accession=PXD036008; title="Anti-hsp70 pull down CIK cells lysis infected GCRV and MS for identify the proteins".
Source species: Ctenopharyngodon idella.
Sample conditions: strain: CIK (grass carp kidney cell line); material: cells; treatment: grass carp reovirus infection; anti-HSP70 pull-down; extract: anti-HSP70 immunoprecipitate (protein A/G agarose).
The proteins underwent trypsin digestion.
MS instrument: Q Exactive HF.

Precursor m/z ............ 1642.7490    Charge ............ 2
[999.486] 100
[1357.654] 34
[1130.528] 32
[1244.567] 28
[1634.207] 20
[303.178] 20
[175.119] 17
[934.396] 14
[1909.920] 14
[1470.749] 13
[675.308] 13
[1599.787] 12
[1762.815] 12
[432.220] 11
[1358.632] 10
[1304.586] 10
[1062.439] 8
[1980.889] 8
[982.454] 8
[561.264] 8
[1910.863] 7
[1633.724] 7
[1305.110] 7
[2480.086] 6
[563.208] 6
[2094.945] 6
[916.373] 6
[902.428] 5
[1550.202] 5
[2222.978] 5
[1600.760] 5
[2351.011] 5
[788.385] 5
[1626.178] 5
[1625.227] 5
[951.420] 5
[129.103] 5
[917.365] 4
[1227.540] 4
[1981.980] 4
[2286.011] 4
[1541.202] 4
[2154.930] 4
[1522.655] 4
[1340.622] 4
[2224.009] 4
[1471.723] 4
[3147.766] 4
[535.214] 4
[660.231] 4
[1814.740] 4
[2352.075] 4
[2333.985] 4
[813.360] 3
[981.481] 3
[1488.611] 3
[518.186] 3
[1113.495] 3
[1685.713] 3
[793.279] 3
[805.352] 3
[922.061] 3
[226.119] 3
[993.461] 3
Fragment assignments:
- y1, 175.119
- y2, 303.178
- y3, 432.220
- y4, 561.264
- y5, 675.308
- y6, 788.385
- y7, 902.428
- y8, 999.486
- y9, 1130.528
- y10, 1244.567
- y11, 1357.654
- y12, 1470.749
- y13, 1599.787
- y14, 1762.815
- y15, 1909.920
- b5, 563.208
- b7, 805.352
- b8, 934.396
- b9, 1062.439
- b13, 1522.655
- b14, 1685.713
- b15, 1814.740
- b18, 2154.930
- b19, 2286.011
- y8-H2O, 981.481
- y8-NH3, 982.454
- y9-NH3, 1113.495
- y10-NH3, 1227.540
- y11-NH3, 1340.622
- y25-NH3^2, 1541.202
- b6-NH3, 660.231
- b8-H2O, 916.373
- b8-NH3, 917.365
- b21-NH3, 2480.086
- a5, 535.214
- precursor-H2O^2, 1633.724
- precursor-NH3^2, 1634.207
Likeliest peptide: ADN[Deamidated]NFNKEQQNAFYEILNMPNLNEEQR - toss-up, 55%; ADNN[Deamidated]FNKEQQNAFYEILNMPNLNEEQR - toss-up, 40%
Same sequence; the site is what is uncertain.
Protein's organism: Staphylococcus aureus